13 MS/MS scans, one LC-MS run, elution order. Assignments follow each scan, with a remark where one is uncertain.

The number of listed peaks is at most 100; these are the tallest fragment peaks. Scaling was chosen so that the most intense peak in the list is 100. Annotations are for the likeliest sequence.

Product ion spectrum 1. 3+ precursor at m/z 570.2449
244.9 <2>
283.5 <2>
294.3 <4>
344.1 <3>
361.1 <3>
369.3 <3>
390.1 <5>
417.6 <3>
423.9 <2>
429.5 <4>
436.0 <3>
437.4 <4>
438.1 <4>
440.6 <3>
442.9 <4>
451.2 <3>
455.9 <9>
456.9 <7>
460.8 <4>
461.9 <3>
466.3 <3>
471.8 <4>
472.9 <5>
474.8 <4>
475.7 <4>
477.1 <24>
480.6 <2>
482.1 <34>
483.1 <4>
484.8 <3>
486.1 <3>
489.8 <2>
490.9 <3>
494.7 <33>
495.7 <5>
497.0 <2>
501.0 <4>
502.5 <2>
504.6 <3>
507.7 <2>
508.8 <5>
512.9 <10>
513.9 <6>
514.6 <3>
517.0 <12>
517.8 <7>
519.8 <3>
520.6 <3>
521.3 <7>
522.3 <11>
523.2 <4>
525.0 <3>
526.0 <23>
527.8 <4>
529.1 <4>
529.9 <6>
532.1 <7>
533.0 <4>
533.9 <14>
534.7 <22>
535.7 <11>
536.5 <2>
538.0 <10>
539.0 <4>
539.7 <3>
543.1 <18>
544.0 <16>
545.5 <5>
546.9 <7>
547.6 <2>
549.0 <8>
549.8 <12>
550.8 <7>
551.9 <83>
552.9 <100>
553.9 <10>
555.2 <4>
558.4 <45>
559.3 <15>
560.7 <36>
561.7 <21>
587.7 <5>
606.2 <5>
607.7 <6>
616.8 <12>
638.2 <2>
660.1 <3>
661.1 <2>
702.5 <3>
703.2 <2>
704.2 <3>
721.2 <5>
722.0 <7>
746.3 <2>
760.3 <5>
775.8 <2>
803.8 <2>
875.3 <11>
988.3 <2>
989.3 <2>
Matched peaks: [(390.1, "y3"), (477.1, "y4"), (606.2, "y5"), (721.2, "y6"), (517.0, "b4"), (760.3, "b6"), (875.3, "b7"), (988.3, "b8"), (494.7, "b8 2+"), (551.9, "b9 2+"), (616.8, "b10 2+"), (543.1, "b9-H2O 2+")]
Candidate peptides:
1. (cam)-TTQENEDLDESTNR (confidence 0.40)

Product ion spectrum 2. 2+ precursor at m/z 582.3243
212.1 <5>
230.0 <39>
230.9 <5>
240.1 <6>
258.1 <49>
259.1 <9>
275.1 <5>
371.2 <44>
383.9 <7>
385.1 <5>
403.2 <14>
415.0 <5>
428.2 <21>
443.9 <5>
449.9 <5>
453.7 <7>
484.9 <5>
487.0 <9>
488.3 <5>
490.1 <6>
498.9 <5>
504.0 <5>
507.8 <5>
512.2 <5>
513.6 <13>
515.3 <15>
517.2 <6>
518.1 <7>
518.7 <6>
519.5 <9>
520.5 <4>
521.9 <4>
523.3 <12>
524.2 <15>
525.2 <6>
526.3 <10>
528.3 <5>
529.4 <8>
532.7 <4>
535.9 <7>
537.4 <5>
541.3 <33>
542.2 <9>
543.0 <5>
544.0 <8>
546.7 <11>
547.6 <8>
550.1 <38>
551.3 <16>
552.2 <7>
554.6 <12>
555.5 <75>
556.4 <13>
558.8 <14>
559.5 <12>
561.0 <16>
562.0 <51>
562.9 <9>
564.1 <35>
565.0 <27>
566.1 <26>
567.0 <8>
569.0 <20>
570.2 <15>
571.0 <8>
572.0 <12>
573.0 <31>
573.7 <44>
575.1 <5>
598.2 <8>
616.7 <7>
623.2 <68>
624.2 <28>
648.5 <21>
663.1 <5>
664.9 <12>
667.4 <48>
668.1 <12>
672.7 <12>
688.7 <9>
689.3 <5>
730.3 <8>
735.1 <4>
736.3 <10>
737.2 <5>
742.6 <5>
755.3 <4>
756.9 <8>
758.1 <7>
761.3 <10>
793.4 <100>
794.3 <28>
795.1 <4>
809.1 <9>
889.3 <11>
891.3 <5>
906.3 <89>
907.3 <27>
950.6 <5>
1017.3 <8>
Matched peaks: [(275.1, "y2"), (403.2, "y3"), (623.2, "y5"), (736.3, "y6"), (793.4, "y7"), (906.3, "y8"), (453.7, "y8 2+"), (258.1, "b2"), (371.2, "b3"), (428.2, "b4"), (541.3, "b5"), (761.3, "b7"), (889.3, "b8"), (240.1, "b2-H2O"), (523.3, "b5-H2O"), (230.0, "a2"), (573.7, "precursor-H2O 2+"), (542.2, "b5 isotope"), (624.2, "y5 isotope"), (737.2, "y6 isotope"), (794.3, "y7 isotope"), (907.3, "y8 isotope")]
Candidate peptides:
1. (cam)-SLIGLGYQQK (confidence 0.60)

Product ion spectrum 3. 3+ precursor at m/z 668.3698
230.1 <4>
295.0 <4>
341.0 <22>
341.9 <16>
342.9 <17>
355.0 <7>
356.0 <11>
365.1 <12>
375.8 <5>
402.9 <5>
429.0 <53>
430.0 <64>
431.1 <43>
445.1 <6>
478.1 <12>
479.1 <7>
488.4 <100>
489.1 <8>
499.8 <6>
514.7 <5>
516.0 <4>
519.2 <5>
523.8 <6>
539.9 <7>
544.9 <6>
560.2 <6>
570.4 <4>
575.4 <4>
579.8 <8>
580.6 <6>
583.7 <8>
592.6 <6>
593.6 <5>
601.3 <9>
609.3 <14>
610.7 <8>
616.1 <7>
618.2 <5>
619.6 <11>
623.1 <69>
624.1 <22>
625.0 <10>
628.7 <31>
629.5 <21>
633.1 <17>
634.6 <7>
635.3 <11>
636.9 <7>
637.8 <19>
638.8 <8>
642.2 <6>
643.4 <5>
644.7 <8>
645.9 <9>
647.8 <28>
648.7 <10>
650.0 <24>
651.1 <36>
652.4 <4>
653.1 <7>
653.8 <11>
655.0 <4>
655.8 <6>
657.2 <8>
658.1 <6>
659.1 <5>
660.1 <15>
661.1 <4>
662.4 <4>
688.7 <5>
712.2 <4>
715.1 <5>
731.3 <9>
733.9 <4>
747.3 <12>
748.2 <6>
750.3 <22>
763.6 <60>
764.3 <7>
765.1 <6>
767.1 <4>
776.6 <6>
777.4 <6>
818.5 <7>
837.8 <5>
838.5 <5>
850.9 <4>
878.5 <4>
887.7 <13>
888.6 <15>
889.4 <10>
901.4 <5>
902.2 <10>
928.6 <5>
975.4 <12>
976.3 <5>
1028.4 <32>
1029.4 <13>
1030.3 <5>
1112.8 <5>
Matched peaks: [(230.1, "y2"), (750.3, "y7"), (975.4, "y9"), (488.4, "y9 2+"), (544.9, "y10 2+"), (628.7, "y12 2+"), (763.6, "y15 2+"), (901.4, "y17 2+"), (365.1, "b3"), (478.1, "b4"), (747.3, "b7"), (1028.4, "b10"), (887.7, "b17 2+"), (635.3, "y6-H2O"), (748.2, "b7 isotope"), (976.3, "y9 isotope"), (1029.4, "b10 isotope")]
Candidate peptides:
1. NSYLPATAPIPQPVKPVPN (confidence 0.99)
Modifications: none; Formula: C93H147N23O26; Precursor error: -0.6 ppm; Cleavage: one end was not made by the enzyme; Stretches of unproven order: N1-S2, P5-T7, A8-P9, P11-Q12, P13-V17, P18-N19

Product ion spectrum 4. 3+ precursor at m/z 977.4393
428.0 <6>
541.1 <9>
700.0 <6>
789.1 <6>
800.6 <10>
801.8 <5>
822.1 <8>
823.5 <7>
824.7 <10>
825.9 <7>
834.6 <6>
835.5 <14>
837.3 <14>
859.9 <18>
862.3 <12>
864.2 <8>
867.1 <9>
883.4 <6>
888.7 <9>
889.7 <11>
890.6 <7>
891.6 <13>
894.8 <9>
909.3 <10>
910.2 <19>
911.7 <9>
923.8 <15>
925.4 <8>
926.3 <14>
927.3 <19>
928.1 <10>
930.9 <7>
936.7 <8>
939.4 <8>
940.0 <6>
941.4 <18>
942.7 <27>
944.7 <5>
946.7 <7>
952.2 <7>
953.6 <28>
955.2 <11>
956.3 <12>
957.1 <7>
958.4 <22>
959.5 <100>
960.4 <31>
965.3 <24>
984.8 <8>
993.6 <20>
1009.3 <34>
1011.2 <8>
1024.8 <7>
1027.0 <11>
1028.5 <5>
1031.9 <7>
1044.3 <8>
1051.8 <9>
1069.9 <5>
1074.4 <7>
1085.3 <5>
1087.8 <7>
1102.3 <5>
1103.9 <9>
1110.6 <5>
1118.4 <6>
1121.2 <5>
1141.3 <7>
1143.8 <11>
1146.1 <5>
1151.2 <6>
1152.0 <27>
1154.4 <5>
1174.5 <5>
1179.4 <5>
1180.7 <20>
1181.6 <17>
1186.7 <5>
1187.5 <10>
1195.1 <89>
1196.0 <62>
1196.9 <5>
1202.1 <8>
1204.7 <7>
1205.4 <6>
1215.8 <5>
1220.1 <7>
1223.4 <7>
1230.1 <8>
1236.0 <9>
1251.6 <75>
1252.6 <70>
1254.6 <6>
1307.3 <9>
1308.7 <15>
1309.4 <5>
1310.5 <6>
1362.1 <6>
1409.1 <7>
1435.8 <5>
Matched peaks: [(909.3, "y7"), (1251.6, "y10"), (835.5, "y13 2+"), (965.3, "y15 2+"), (1195.1, "y19 2+"), (541.1, "b5"), (1011.2, "b17 2+"), (1252.6, "y10 isotope")]
Candidate peptides:
1. EANILSQDEFIC(cam)EEGERVVC(cam)DFNR via the M+1 peak (confidence 0.40)
2. EANILSQ(deam)DEFIC(cam)EEGERVVC(cam)DFNR (confidence 0.05)
Deamidation and a 13C precursor both add about 1 Da.

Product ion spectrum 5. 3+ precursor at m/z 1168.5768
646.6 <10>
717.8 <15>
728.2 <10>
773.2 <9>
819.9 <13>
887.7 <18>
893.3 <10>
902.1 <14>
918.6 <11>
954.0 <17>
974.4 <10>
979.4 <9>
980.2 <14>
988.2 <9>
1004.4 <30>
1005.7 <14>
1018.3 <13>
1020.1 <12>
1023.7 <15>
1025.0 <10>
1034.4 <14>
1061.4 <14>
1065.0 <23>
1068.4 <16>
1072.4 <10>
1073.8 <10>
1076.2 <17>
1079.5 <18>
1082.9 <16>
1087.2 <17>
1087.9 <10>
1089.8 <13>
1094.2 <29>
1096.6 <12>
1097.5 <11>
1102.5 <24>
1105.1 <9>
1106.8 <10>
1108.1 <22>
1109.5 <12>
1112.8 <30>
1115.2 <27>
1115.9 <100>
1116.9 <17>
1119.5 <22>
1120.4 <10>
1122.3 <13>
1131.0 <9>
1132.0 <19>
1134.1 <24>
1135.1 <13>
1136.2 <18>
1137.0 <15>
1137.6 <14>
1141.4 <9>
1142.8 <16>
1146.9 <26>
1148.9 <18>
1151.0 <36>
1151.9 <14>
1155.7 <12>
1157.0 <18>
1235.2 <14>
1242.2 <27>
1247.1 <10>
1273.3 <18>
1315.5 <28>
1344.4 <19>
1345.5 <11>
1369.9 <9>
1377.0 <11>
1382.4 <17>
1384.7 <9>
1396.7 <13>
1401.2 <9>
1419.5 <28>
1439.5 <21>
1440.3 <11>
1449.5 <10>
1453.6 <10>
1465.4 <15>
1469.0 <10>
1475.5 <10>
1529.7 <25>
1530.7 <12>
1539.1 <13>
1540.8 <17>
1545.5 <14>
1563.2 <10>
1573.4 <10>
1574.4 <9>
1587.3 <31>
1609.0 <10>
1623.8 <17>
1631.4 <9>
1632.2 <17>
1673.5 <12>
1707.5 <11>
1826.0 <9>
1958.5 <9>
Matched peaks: [(1382.4, "y14"), (1439.5, "y15"), (979.4, "y19 2+"), (1631.4, "y31 2+"), (1440.3, "y15 isotope")]
Candidate peptides:
1. KLADQC(cam)TGLQGFLIFHSFGGGTGSGFASLLMER via the M+1 peak (confidence 0.50)

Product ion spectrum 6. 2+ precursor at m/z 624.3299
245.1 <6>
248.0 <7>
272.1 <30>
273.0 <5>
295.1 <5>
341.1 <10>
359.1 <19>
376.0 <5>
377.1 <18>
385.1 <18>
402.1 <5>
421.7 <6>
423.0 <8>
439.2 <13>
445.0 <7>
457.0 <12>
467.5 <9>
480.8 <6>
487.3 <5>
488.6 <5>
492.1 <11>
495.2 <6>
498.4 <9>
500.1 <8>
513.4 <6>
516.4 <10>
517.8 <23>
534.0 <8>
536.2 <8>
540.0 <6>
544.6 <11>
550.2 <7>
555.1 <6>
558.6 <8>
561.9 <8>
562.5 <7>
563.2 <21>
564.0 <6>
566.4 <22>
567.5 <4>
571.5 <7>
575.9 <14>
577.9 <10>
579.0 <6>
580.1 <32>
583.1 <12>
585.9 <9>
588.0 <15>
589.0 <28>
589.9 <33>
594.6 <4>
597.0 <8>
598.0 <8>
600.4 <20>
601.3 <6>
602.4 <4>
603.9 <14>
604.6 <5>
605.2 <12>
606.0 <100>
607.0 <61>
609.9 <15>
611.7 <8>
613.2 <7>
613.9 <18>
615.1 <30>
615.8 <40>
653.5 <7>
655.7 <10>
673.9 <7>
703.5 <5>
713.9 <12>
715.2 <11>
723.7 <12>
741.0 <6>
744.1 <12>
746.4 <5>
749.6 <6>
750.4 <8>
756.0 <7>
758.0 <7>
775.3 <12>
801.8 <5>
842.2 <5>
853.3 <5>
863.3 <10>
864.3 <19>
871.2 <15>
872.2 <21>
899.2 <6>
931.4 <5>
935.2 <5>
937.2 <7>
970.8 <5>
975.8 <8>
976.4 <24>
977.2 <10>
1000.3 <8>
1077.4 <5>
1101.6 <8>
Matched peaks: [(248.0, "y2"), (377.1, "y3"), (750.4, "y6"), (863.3, "y7"), (976.4, "y8"), (488.6, "y8 2+"), (272.1, "b2"), (385.1, "b3"), (871.2, "b7"), (1000.3, "b8"), (359.1, "y3-H2O"), (853.3, "b7-H2O"), (615.8, "precursor-H2O 2+")]
Candidate peptides:
1. (cam)-DVLLEMLETK (confidence 0.65)

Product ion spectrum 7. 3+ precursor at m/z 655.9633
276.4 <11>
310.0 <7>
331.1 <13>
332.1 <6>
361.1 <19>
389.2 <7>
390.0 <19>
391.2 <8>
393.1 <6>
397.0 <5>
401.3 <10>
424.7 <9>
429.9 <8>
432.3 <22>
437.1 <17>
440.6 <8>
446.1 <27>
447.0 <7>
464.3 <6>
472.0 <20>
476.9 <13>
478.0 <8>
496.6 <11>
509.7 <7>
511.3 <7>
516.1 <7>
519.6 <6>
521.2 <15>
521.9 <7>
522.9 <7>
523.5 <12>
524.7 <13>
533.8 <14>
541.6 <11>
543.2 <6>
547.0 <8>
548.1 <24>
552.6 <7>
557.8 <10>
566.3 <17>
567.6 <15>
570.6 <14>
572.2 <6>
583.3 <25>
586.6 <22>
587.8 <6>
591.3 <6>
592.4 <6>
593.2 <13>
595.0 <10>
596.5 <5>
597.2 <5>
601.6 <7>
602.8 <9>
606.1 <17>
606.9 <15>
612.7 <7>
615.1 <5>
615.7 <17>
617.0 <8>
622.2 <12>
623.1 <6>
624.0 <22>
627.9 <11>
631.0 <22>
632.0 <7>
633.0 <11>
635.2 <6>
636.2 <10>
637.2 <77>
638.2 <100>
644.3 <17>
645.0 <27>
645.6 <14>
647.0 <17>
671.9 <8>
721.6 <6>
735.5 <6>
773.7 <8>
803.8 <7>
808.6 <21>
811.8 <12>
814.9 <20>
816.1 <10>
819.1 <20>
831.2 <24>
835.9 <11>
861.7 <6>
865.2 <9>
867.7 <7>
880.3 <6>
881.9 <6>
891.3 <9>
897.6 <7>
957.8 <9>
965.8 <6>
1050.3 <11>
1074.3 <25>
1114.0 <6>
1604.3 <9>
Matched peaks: none
Candidate peptides: not identified

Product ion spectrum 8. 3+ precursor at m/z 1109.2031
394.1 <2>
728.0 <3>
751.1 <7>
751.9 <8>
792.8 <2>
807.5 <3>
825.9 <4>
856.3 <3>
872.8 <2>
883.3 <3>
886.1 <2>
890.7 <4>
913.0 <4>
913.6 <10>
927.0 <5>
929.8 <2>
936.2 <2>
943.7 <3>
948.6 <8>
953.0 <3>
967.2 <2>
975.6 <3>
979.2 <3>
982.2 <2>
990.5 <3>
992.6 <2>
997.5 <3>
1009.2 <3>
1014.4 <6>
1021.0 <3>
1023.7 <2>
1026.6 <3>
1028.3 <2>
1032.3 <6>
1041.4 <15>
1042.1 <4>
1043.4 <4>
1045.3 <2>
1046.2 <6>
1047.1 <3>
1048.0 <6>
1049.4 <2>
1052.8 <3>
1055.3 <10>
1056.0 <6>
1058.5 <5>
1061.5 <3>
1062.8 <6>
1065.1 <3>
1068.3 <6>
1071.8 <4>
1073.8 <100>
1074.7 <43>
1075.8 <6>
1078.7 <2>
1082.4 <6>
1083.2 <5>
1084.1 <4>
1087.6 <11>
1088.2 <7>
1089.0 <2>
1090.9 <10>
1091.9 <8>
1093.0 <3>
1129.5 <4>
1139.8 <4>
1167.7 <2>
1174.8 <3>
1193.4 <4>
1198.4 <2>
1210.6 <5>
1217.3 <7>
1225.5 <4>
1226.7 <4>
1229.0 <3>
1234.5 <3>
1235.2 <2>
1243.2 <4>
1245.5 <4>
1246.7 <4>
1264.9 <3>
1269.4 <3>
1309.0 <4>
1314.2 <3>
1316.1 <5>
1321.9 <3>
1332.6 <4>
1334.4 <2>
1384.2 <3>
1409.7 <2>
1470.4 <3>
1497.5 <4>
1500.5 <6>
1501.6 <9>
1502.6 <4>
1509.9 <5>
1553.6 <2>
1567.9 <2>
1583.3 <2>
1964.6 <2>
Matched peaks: none
Candidate peptides: no peptide assigned

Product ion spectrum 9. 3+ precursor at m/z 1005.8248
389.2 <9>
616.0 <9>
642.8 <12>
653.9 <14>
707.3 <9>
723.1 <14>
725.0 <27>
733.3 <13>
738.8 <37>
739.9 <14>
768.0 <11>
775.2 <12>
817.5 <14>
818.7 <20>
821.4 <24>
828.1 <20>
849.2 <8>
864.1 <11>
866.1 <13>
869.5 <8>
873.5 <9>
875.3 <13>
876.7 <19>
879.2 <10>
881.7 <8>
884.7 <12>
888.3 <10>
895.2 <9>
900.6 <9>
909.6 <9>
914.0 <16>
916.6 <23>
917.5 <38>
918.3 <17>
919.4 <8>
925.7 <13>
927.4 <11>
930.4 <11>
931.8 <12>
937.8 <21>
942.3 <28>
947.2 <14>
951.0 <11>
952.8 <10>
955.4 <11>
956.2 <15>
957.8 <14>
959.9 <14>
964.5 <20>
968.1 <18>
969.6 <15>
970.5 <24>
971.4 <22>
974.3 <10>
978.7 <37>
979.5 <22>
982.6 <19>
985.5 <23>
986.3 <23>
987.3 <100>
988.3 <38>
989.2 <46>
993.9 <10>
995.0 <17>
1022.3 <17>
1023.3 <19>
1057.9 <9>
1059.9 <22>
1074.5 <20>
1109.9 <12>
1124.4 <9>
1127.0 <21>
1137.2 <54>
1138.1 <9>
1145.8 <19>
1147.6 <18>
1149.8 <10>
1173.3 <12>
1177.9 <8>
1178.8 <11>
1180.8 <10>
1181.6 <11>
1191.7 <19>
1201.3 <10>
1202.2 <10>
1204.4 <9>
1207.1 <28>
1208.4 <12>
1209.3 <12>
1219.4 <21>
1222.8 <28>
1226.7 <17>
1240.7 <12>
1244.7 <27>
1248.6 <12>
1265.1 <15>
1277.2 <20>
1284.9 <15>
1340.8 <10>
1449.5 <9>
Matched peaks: [(1022.3, "y8"), (1145.8, "b21 2+"), (1340.8, "b24 2+"), (1248.6, "b12-H2O")]
Candidate peptides:
1. MQVLLGEPEIVGYTM(ox)SLDPTVYNLC(cam)R via the M+1 peak (confidence 0.30)
2. M(ox)QVLLGEPEIVGYTMSLDPTVYNLC(cam)R via the M+1 peak (confidence 0.05)
The peaks do not settle the modification site.

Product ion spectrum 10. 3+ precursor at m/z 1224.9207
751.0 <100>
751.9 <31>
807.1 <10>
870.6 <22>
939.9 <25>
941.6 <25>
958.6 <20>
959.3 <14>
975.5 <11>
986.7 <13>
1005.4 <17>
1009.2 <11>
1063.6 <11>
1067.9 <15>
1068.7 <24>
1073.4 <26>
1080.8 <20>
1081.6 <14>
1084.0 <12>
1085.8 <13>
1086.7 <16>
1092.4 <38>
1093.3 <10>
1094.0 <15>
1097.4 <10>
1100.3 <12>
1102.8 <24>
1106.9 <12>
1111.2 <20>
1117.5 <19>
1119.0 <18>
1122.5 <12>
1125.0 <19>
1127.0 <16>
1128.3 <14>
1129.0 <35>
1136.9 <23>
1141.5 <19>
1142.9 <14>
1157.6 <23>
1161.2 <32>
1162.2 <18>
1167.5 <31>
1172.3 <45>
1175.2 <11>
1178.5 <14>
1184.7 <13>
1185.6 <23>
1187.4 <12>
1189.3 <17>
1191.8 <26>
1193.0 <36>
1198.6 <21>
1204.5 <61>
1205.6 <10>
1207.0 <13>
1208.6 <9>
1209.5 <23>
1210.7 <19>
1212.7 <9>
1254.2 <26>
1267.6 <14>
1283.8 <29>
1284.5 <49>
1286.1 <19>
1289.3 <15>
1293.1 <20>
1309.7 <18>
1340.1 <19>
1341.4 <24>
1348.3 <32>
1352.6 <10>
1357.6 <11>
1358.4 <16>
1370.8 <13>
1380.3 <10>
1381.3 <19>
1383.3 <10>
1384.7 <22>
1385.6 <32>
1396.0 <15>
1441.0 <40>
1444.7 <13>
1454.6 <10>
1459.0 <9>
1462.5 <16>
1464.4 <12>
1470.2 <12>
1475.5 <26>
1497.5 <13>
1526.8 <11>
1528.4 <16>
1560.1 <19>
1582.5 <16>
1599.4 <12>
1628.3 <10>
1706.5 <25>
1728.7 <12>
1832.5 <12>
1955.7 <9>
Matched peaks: [(1357.6, "y11"), (1005.4, "y18 2+"), (1085.8, "y19 2+"), (1129.0, "y20 2+"), (1284.5, "y22 2+"), (1441.0, "y25 2+"), (1497.5, "y26 2+"), (1009.2, "b18 2+"), (1157.6, "b21 2+"), (1706.5, "b30 2+"), (1086.7, "b10-H2O")]
Candidate peptides:
1. NTYQNGLLSIFYSC(cam)GSNPLAIWDMEVQN(deam)GHIK via the M+2 peak (confidence 0.55)

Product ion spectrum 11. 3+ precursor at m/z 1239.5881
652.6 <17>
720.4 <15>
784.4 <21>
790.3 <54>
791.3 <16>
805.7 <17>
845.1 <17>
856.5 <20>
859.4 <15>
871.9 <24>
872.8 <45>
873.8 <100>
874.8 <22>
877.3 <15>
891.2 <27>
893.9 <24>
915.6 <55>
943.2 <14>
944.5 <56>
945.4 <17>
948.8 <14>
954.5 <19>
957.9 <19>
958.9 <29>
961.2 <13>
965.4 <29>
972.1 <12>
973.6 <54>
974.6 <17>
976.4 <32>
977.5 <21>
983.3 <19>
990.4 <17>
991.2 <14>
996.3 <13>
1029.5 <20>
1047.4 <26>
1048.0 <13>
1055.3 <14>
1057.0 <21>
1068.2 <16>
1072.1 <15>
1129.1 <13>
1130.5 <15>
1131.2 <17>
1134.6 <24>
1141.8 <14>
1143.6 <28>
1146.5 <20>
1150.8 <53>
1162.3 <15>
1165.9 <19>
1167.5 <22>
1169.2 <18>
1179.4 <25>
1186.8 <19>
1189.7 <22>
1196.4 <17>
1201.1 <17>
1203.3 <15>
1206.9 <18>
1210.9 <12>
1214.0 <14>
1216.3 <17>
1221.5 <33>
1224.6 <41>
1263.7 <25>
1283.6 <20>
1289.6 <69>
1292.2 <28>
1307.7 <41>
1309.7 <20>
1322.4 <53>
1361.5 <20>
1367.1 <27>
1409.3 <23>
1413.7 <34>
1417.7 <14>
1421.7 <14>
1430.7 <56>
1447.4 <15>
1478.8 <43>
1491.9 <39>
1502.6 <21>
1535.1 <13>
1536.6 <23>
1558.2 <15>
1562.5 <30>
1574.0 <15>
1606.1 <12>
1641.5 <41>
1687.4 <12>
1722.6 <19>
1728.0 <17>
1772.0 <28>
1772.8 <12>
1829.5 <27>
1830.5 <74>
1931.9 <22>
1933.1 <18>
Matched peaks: [(790.3, "y7"), (877.3, "y8"), (976.4, "y9"), (1047.4, "y10"), (1134.6, "y11"), (893.9, "y17 2+"), (944.5, "y18 2+"), (1150.8, "y22 2+"), (1322.4, "y25 2+"), (1430.7, "y27 2+"), (1687.4, "y32 2+"), (915.6, "b17 2+"), (1179.4, "b22 2+"), (1292.2, "b24 2+"), (1772.0, "b34 2+"), (954.5, "b9-H2O"), (1641.5, "b32-H2O 2+"), (791.3, "y7 isotope"), (977.5, "y9 isotope")]
Candidate peptides:
1. QQSTQ(deam)AVIDTDDLDNLATPESILLSAVSGEDAQDR (confidence 0.30)
2. QQ(deam)STQAVIDTDDLDNLATPESILLSAVSGEDAQDR (confidence 0.25)
3. QQSTQAVIDTDDLDN(deam)LATPESILLSAVSGEDAQDR (confidence 0.15)
4. Q(deam)QSTQAVIDTDDLDNLATPESILLSAVSGEDAQDR (confidence 0.15)

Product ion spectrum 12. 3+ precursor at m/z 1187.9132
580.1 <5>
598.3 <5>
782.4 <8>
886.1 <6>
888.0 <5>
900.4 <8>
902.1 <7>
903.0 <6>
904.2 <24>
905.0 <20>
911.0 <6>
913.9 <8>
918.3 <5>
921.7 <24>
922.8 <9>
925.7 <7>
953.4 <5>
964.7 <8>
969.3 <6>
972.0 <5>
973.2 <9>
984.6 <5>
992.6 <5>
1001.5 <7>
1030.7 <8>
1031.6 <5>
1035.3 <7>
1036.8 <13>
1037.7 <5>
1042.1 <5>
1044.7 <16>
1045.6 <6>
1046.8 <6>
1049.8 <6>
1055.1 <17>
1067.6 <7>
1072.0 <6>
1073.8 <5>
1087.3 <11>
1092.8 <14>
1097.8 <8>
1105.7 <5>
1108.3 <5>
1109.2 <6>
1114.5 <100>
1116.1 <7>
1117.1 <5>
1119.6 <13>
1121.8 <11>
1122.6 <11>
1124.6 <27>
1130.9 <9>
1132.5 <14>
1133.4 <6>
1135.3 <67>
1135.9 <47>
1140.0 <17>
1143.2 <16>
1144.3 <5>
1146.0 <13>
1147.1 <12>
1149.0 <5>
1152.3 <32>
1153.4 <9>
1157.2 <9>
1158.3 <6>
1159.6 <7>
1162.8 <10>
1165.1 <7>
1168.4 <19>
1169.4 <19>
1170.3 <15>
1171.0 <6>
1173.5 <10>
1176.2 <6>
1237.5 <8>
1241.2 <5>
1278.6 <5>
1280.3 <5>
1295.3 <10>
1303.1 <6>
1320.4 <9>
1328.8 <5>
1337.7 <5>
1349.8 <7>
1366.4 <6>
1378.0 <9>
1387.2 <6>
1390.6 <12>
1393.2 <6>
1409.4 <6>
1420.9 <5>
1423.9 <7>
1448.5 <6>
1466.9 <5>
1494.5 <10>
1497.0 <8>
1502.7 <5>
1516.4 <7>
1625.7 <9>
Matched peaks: none
Candidate peptides: no confident match

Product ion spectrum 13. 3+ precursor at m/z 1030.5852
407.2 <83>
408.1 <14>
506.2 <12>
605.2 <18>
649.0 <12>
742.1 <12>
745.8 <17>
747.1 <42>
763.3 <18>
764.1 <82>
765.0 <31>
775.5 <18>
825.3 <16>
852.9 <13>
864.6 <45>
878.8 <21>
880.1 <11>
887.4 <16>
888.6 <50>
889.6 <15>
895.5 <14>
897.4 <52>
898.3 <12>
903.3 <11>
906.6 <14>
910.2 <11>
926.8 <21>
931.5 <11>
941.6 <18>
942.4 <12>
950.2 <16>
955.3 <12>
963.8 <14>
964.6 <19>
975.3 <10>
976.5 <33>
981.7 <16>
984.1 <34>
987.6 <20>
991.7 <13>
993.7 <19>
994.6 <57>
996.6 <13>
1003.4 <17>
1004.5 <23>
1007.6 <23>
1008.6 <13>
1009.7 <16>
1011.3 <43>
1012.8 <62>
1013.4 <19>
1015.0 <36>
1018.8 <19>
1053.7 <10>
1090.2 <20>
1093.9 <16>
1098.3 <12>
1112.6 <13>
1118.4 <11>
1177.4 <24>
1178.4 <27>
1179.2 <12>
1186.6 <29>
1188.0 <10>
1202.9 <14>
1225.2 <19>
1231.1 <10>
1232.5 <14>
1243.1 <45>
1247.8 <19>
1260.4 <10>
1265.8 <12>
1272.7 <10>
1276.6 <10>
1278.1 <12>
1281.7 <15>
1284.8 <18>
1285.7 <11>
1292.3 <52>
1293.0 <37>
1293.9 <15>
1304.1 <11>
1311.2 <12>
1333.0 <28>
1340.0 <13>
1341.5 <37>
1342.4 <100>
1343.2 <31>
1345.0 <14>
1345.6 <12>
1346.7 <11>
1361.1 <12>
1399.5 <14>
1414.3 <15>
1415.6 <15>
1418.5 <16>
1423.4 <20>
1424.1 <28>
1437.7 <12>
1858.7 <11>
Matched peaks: [(407.2, "y3"), (506.2, "y4"), (605.2, "y5"), (775.5, "y7"), (1004.5, "y9"), (1345.6, "y12"), (1281.7, "y24 2+"), (1243.1, "b24 2+"), (1293.0, "b25 2+"), (1342.4, "b26 2+"), (1424.1, "b27 2+"), (408.1, "y3 isotope"), (1346.7, "y12 isotope")]
Candidate peptides:
1. ITLAEGFLTADATLLTLLN(deam)ITQGLVVYPK (confidence 0.65)
2. ITLAEGFLTADATLLTLLNITQGLVVYPK via the M+1 peak (confidence 0.10)

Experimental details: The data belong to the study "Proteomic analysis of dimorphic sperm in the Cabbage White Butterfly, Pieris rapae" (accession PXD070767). The sample material stems from Pieris rapae rapae. The study characterizes the sperm proteome of the Cabbage White butterfly, comparing fertilizing eupyrene sperm with anucleate apyrene sperm. Sperm morphs were separated by panning from wild-caught adult males, pooled three males per biological replicate (six per morph), and analyzed label-free with technical replicates. Protein cleavage by trypsin. These are CID spectra acquired on Orbitrap Fusion Lumos. Fragment m/z values are accurate only to about 0.5.